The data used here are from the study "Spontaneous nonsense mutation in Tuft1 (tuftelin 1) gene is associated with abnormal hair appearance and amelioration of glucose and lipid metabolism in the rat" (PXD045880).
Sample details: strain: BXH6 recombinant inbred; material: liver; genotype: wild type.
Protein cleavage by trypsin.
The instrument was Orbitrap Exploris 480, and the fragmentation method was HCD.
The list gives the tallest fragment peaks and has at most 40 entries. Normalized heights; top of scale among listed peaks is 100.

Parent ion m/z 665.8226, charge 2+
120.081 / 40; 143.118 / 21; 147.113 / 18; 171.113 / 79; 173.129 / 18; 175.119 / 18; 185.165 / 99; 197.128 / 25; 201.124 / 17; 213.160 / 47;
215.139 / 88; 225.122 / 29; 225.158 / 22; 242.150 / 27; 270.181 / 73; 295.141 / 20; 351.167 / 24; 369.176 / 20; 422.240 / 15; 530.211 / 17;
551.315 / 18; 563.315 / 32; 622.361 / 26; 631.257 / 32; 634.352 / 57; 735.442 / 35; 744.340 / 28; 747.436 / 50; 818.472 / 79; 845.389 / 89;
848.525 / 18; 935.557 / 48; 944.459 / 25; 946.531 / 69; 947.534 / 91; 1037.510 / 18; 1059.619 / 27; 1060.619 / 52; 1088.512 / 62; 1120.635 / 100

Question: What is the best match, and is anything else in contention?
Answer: ELGSVTLTC[Methylthio]FSK 99%

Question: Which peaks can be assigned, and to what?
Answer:
y1: 147.113
y4: 530.211
y5: 631.257
y6: 744.340
y7: 845.389
y8: 944.459
y10: 1088.512
b2-H2O: 225.122
b4-H2O: 369.176
a2: 215.139
imm(F): 120.081
Looks chimeric with: VAVLQALASTVTR [z=2] - b2 171.113, y1 175.119, b3 270.181, y5 563.315, y6 634.352, y7 747.436, y8 818.472, y9 946.531, y10 1059.619